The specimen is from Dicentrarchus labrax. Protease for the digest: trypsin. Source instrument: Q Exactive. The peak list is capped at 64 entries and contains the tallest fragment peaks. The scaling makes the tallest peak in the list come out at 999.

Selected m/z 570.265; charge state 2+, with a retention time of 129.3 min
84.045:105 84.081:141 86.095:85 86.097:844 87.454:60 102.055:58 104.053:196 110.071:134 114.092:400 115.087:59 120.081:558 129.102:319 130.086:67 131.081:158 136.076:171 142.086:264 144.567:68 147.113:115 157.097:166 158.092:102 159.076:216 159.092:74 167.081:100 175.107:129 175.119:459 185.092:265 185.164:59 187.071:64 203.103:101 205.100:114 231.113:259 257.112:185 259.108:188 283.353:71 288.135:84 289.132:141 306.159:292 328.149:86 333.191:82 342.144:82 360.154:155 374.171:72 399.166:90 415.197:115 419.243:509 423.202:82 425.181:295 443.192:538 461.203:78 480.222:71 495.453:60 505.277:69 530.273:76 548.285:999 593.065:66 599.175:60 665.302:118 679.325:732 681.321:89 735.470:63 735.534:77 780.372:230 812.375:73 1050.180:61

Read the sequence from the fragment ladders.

For the precursor at m/z 570.265 in charge state 2+, the neutral mass is 1138.515 Da.

With water plus a proton (19.018) as the starting point, the y ladder from the C-terminus reads:
y1 175.119: +156.101 = R
y2 306.159: +131.040 = M
y3 419.243: +113.084 = L/I
y4 548.285: +129.042 = E
y5 679.325: +131.040 = M
y6 780.372: +101.047 = T
From the final y ion to the whole peptide (MH+): 359.15 = a stretch that the mass alone does not identify

b series read N-terminus first; origin at a proton (1.007):
b2 259.108: +258.101 = possibly E + E
b3 360.154: +101.046 = T
b4 461.203: +101.049 = T

These steps get as far as {258.101}TTMELMR, leaving the gaps open. Read L as L or I.

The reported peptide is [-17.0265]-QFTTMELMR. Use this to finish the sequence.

[-17.0265]-QF accounts for the 258.101 gap (calc. 258.100).
Its calculated mass is 1138.515 Da, and the precursor gives 1138.515.

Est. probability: 99%
Ions assigned: 175.119 y1, 306.159 y2, 419.243 y3, 548.285 y4, 679.325 y5, 780.372 y6, 259.108 b2, 360.154 b3, 461.203 b4, 158.092 y1-NH3, 289.132 y2-NH3, 530.273 y4-H2O, 342.144 b3-H2O, 443.192 b4-H2O, 84.045 a1, 231.113 a2, 175.107 int(TT-CO), 185.092 int(TT-H2O), 203.103 int(TT), 374.171 int(MEL), 86.097 immonium L/I, 102.055 immonium E, 104.053 immonium M, 120.081 immonium F